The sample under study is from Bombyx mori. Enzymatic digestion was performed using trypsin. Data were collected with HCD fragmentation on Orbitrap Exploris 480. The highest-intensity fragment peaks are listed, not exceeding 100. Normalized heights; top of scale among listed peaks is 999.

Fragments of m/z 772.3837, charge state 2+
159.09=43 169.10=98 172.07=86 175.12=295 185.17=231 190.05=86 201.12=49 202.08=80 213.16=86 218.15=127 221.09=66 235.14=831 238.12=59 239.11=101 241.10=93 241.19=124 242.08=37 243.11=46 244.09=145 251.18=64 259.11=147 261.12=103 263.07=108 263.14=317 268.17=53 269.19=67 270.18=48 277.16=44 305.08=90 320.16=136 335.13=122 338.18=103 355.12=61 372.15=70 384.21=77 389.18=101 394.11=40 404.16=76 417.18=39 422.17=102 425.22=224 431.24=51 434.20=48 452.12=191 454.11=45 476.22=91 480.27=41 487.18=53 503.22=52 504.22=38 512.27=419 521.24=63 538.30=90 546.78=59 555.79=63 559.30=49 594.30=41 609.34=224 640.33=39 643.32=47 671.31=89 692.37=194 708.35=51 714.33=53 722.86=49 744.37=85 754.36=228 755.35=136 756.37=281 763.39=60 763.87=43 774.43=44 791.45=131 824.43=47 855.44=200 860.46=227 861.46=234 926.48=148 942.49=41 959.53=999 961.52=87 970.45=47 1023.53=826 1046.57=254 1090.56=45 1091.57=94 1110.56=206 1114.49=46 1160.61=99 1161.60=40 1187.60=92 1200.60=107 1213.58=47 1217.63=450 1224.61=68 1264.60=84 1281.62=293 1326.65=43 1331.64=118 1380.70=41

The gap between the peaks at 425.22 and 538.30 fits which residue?
Spacing 113.08 -> leucine or isoleucine (L/I), residue mass 113.08.

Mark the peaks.
y1 +R 175.12
y2 +Y 338.18
y3 +S 425.22
y4 +L 538.30
y5 +A 609.34
y6 +M[Oxidation] 756.37
y7 +V 855.44
y8 +A 926.48
y9 +P 1023.53
y9^2+ 512.27
y10 +S 1110.56
y10^2+ 555.79
y11 +N 1224.61
y12 +G 1281.62
b2 +VY 263.14
b3 +G 320.16
b4 +N 434.20
b5 +S 521.24
y6-CH4SO 692.37
y7-CH4SO 791.45
y9-CH4SO 959.53
y9-CH4SO^2+ 480.27
y10-CH4SO 1046.57
y10-H2O^2+ 546.78
y11-CH4SO 1160.61
y12-CH4SO 1217.63
y12-NH3 1264.60
y13-CH4SO 1380.70
y13-NH3^2+ 714.33
b4-NH3 417.18
b5-H2O 503.22
b5-NH3 504.22
b7-H2O 671.31
a2 235.14
p-NH3^2+ 763.87
int(PA) 169.10
int(GN) 172.07
int(LS) 201.12
int(NS) 202.08
int(YG) 221.09
int(GNS-H2O) 241.10
int(GNS) 259.11
int(PAV) 268.17
int(YGN) 335.13
int(YGNS) 422.17

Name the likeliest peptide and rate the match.
VYGNSPAVM[Oxidation]ALSYR 0.99

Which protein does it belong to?
Chitooligosaccharidolytic beta-N-acetylglucosaminidase (P49010), residues 502 to 515; the same sequence is also encoded elsewhere (other genes: 1).